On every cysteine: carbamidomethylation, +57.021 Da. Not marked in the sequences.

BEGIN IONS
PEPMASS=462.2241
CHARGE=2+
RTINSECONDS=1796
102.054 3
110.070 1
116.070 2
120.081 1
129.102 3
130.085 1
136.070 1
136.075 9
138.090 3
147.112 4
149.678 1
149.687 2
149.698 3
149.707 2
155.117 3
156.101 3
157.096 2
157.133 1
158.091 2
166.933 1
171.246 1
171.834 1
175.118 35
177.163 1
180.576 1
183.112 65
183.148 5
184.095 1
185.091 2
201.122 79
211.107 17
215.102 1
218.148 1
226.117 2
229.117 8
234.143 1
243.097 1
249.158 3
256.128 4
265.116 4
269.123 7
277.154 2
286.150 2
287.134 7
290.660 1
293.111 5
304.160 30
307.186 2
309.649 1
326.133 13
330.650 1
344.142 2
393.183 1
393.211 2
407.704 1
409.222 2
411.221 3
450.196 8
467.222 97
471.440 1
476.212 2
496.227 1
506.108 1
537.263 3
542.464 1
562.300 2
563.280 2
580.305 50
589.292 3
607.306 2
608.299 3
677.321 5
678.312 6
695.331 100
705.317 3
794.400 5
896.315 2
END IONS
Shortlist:
- EVDLYER - very high
PTMs: none; Chemical formula: C40H62N10O15; Calculated mass: 922.4396 Da; Mass error: -6.5 ppm; Intensity explained: 75%; Cleavages seen: 6 of 6; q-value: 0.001; Measured neutral mass: 922.434 Da; Residues the ladder does not order: none
Peaks accounted for: y(1) (175.12) | y(2) (304.16) | y(3) (467.22) | y(4) (580.31) | y(4)++ (290.66) | y(5) (695.33) | y(6) (794.40) | b(2) (229.12) | b(3) (344.14) | y(1)-NH3 (158.09) | y(2)-H2O (286.15) | y(2)-NH3 (287.13) | y(3)-NH3 (450.20) | y(4)-H2O (562.30) | y(4)-NH3 (563.28) | y(5)-H2O (677.32) | y(5)-NH3 (678.31) | b(2)-H2O (211.11) | b(3)-H2O (326.13) | a(1) (102.05) | a(2) (201.12) | internal VD (215.10) | internal LY-CO (249.16) | internal YE-CO (265.12) | internal LY (277.15) | internal YE (293.11) | immonium Y (136.08)

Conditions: The proteins had been digested by trypsin. Precursors were fragmented using HCD; instrument: Orbitrap Fusion Lumos.